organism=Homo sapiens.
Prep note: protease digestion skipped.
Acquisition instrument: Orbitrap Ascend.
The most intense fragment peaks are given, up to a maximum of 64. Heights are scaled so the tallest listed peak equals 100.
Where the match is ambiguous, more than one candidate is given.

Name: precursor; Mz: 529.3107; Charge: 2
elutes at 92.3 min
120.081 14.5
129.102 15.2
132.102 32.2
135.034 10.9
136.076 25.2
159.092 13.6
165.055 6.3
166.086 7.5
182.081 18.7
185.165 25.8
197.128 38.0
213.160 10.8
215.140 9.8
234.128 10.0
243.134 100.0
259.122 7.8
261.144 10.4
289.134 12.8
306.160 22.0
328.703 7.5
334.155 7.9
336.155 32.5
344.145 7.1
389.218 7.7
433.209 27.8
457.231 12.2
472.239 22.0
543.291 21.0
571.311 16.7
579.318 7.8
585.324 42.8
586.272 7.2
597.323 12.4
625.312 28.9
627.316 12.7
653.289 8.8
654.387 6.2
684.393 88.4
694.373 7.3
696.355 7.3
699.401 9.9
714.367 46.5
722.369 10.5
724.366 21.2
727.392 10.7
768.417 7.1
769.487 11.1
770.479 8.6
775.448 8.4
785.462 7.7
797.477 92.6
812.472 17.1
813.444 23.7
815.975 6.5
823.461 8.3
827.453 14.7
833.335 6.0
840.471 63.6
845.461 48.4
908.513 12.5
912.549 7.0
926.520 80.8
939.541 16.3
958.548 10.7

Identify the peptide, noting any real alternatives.
VLKDDILEI 99%

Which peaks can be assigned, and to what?
y1	132.102
a2	185.165
b2	213.160
y2-18	243.134
y2	261.144
internal DDI	344.145
internal DDIL	457.231
internal LKDD	472.239
b5	571.311
b6	684.393
a7	769.487
b7	797.477
y7-18	827.453
y7	845.461
b8-18	908.513
b8	926.520
y8	958.548
Likely interfering peptide: WFPPPPPGY (2+), giving y1 182.081, b2 334.155, y3 336.155, y4 433.209, b5 625.312, y6 627.316, b6 722.369, y7 724.366